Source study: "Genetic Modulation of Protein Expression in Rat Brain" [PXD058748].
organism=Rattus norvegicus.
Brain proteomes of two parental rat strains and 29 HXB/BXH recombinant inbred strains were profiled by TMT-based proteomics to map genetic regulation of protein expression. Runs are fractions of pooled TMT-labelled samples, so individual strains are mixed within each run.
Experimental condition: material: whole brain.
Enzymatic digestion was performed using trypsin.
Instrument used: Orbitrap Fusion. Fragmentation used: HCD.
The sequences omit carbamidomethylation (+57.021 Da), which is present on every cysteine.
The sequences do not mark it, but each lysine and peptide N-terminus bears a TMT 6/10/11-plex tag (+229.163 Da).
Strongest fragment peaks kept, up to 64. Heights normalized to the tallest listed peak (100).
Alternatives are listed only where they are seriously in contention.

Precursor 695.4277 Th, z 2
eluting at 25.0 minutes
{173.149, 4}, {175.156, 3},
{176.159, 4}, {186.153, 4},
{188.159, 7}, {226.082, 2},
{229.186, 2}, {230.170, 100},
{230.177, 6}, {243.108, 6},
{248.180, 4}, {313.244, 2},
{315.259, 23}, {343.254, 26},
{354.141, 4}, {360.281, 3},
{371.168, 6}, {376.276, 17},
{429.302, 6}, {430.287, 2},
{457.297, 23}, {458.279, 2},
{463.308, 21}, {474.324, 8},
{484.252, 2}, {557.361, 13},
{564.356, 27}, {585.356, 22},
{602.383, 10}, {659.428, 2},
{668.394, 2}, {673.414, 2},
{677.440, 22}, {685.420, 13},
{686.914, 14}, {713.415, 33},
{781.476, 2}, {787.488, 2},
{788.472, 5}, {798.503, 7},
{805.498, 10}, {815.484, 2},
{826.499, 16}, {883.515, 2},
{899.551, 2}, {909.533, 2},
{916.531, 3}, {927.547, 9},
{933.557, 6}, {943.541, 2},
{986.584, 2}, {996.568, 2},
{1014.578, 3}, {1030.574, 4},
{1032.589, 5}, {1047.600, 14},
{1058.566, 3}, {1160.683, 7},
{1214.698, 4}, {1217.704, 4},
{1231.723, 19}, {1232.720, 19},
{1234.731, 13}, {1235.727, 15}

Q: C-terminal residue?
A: Lysine, symbol K.

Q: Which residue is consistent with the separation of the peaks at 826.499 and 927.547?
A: Taking the difference yields 101.048, in agreement with threonine (T), residue mass 101.048.

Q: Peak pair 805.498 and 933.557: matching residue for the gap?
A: Gap of 128.059 observed, consistent with residue mass 128.059 for glutamine (Q).

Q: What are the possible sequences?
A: LNQQLTSK, 0.99

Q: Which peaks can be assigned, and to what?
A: 376.276 y1, 463.308 y2, 564.356 y3, 677.440 y4, 805.498 y5, 933.557 y6, 1047.600 y7, 343.254 b1, 457.297 b2, 585.356 b3, 713.415 b4, 826.499 b5, 927.547 b6, 1014.578 b7, 659.428 y4-H2O, 787.488 y5-H2O, 788.472 y5-NH3, 916.531 y6-NH3, 458.279 y6-H2O 2+, 1030.574 y7-NH3, 909.533 b6-H2O, 996.568 b7-H2O, 315.259 a1, 429.302 a2, 557.361 a3, 685.420 a4, 798.503 a5, 899.551 a6, 986.584 a7, 686.914 parent-NH3 2+, 243.108 internal NQ, 371.168 internal NQQ, 484.252 internal NQQL, 230.170 cleaved tag

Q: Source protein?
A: Golgin B1 (Golgb1, G3V6A8), residues 2774 to 2781.

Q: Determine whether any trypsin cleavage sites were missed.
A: Missed sites: 0.